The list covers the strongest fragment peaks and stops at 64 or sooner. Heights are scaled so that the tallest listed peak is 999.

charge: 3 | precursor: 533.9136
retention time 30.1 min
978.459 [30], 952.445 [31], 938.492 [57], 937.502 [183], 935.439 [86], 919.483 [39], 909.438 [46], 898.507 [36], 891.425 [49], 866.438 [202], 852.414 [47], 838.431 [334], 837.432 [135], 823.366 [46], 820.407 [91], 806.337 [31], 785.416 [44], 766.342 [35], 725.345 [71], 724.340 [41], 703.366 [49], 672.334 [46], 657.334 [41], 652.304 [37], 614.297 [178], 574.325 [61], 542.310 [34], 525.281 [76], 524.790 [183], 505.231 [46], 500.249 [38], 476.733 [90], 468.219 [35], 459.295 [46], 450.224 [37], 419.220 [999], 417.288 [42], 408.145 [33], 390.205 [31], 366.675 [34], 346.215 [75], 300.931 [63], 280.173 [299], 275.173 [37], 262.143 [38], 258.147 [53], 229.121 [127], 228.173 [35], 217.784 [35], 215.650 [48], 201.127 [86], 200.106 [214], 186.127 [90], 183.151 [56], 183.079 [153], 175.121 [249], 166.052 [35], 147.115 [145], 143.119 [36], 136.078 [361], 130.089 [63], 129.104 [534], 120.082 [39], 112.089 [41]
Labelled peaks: y1-18 129.104, Imm-Y 136.078, b5 614.297, y1 147.115, y1-17 130.089, y2-18 258.147, y4 505.231, y7 823.366, Imm-R-17 112.089, Imm-F 120.082, b4 500.249, y5 652.304, y6 766.342, y3 390.205, y7-17 806.337
Top hit: VRDENYGNFDNEK (0.99)
Precursor mass error: +14.3 ppm | Intensity explained: 25% | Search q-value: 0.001 | Stretches of unproven order: V1-E4, N11-E12

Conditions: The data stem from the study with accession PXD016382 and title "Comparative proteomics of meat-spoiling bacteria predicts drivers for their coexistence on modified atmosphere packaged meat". Conditions of this sample: material: bacterial cells; medium: meat simulation medium; time: exponential growth phase. The sample was digested using trypsin. Precursors were fragmented using HCD; instrument: Q Exactive HF-X.